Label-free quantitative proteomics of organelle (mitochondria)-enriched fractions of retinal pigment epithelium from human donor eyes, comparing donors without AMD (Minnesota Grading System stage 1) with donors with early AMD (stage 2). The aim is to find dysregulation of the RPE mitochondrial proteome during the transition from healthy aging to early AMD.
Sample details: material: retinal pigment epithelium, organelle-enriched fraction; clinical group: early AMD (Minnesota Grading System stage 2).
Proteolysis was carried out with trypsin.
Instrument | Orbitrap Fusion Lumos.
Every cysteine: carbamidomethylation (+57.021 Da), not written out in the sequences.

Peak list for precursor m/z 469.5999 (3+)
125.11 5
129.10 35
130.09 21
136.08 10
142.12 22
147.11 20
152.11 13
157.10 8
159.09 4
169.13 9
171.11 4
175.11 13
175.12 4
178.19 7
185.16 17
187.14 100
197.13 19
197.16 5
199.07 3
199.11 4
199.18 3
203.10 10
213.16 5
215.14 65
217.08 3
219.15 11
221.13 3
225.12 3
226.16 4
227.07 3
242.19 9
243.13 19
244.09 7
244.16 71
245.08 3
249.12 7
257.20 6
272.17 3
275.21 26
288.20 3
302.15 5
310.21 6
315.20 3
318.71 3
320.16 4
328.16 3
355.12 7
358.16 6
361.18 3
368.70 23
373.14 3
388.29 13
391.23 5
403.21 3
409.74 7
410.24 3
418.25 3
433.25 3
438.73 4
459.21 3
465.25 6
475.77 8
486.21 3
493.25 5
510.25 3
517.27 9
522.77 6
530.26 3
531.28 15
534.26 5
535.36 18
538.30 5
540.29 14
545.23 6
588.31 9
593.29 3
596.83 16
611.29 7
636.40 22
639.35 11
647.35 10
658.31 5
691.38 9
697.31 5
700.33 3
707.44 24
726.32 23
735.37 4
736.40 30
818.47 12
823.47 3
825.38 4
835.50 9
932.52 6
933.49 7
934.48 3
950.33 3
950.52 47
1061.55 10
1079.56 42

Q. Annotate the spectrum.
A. 129.10 -> y1-H2O, 130.09 -> y1-NH3, 147.11 -> y1, 187.14 -> a2, 197.13 -> b2-H2O, 215.14 -> b2, 217.08 -> ED-CO internal, 221.13 -> TF-CO internal, 225.12 -> LE-H2O internal, 227.07 -> ED-H2O internal, 242.19 -> IK internal, 243.13 -> LE internal, 244.09 -> DQ internal, 245.08 -> ED internal, 249.12 -> TF internal, 257.20 -> y2-H2O, 275.21 -> y2, 302.15 -> ATF-H2O internal, 310.21 -> b3-H2O, 318.71 -> y5²⁺, 320.16 -> ATF internal, 355.12 -> EDQ-H2O internal, 358.16 -> LED internal, 373.14 -> EDQ internal, 388.29 -> y3, 409.74 -> y7-NH3²⁺, 418.25 -> y7²⁺, 433.25 -> ATFI internal, 475.77 -> y8²⁺, 486.21 -> LEDQ internal, 531.28 -> y9-H2O²⁺, 535.36 -> y4, 540.29 -> y9²⁺, 588.31 -> y10-NH3²⁺, 596.83 -> y10²⁺, 636.40 -> y5, 647.35 -> y11²⁺, 707.44 -> y6, 818.47 -> y7-NH3, 835.50 -> y7, 932.52 -> y8-H2O, 933.49 -> y8-NH3, 950.52 -> y8, 1061.55 -> y9-H2O, 1079.56 -> y9

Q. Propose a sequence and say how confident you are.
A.
1) LTLEDQATFIKK, 99%
Likely interfering peptide: TTPTFFPK, charge 2, m/z 469.75; its peaks: 203.10 -> b2, 244.16 -> y2, 391.23 -> y3, 538.30 -> y4, 639.35 -> y5, 736.40 -> y6